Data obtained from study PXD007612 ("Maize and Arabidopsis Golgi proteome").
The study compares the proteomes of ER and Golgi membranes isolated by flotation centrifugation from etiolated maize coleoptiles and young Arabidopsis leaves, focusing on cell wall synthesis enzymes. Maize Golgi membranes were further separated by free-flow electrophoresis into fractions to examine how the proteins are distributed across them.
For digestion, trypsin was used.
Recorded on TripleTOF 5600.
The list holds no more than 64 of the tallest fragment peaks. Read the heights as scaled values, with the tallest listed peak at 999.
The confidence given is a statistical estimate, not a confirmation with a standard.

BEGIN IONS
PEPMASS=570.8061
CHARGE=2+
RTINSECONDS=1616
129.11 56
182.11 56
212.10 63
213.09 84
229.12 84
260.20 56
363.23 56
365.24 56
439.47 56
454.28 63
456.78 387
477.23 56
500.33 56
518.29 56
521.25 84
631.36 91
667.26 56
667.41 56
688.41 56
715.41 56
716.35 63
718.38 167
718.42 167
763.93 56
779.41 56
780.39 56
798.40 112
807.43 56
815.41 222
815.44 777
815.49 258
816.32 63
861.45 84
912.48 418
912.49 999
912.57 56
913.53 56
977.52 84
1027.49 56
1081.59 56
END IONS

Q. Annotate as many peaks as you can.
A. 631.36 (y6+), 718.38 (y7+), 815.44 (y8+), 912.49 (y9+), 1027.49 (y10+), 229.12 (b2+), 798.40 (y8-NH3+), 129.11 (imm R)

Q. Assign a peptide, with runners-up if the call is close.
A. IDPPSLNTGAR, 0.99

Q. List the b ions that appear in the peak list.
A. b2.

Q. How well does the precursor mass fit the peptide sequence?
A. +3.6 ppm, based on a calculated m/z of 570.8040.